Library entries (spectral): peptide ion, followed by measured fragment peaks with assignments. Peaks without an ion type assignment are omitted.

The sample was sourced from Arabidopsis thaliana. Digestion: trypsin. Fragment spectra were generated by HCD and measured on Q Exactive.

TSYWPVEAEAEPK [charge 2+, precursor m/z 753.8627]
129.1025	17	y1-H2O
136.0760	100	immonium Y
147.1128	19	y1
159.0920	46	immonium W
244.1660	25	y2
326.1701	15	int. PVE
334.1402	37	b3-H2O
352.1499	8	b3
373.2073	30	y3
397.2062	12	int. PVEA
444.2455	9	y4
526.2530	13	int. PVEAE
538.2322	11	b4
597.2891	19	int. PVEAEA
773.3681	12	y7
969.4911	57	y9
Estimated confidence: high

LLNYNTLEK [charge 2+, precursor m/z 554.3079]
129.1026	4	y1-H2O
130.0866	3	y1-NH3
136.0761	4	immonium Y
147.1132	7	y1
198.0882	1	int. NT-H2O
199.1811	100	a2
215.1389	2	int. TL
216.0986	5	int. NT
227.1761	22	b2
228.1349	5	int. LN
243.1347	2	int. LE
250.1192	9	int. NY-CO
258.1452	8	y2-H2O
276.1559	9	y2
278.1141	14	int. NY
311.1718	2	int. NTL-H2O
329.1823	3	int. NTL
341.2189	5	b3
361.1510	4	int. YNT-H2O
379.1614	4	int. YNT
389.2402	12	y3
392.1568	4	int. NYN
458.2263	3	int. NTLE
472.2778	2	y4-H2O
490.2885	16	y4
493.2046	14	int. NYNT
586.3265	2	y5-H2O
587.3088	4	y5-NH3
604.3337	20	y5
749.3876	1	y6-H2O
767.3959	22	y6
863.4288	3	y7-H2O
864.4138	12	y7-NH3
881.4393	57	y7
977.4943	3	y8-NH3
994.5233	9	y8
Estimated confidence: high